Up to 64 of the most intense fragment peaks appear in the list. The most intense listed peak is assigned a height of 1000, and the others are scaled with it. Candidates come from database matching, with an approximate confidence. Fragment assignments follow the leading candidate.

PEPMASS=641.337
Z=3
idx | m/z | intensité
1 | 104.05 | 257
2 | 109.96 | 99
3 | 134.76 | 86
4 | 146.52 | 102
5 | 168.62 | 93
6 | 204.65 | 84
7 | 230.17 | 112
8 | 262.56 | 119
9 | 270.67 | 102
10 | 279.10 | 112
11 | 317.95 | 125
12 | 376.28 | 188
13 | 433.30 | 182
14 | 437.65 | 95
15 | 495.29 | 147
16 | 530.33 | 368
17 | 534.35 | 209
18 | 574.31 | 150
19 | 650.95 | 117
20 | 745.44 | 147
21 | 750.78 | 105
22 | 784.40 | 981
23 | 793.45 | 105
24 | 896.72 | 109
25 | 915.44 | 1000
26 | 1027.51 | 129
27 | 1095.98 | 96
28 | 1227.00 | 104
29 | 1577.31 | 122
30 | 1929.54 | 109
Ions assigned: 104.05 = immonium M, 230.17 = tag ion, 376.28 = y1, 433.30 = y2, 495.29 = y7-18^2, 534.35 = y3, 745.44 = y5-18, 784.40 = b4, 915.44 = b5
Proposed sequence: (+229.16)-FMFEMPFTQTGK(+229.16)
Conf.: fairly confident
Other possibilities: n/a
Modified residues: a TMT 6/10/11-plex tag on the N-terminus and a TMT 6/10/11-plex tag on K12
Formula: C84[13C]8H138N16[15N]2O22S2
Calculated mass: 1920.9884 Da
Cleavages seen: 5 of 11
Source protein: Dedicator of cytokinesis protein 9 (Dock9, Q8BIK4)
Residues: 1882-1893
Taxon: Mus musculus
Observed mass: 1920.989 Da
Residues the ladder does not order: F1-E4, P6-Q9

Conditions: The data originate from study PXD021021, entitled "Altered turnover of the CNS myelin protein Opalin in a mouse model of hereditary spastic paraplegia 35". The sample was obtained from Mus musculus. Myelin purified from brain by sucrose gradient; acetone precipitation, DTT reduction, acrylamide alkylation, trypsin digestion, TMTsixplex labelling, OFFGEL fractionation (12 fractions), StageTip desalting; Easy-nLC C18 60 min gradient, Orbitrap Velos HCD top10. Recorded for this sample: material: brain myelin; mixed conditions: wild type and FA2H knockout at 6, 13 and 17 months. Protease for the digest: trypsin. What were the spectra measured on? LTQ Orbitrap Velos. Peaks come from MaxQuant's processed lists, in which most multiply charged fragments are given as 1+.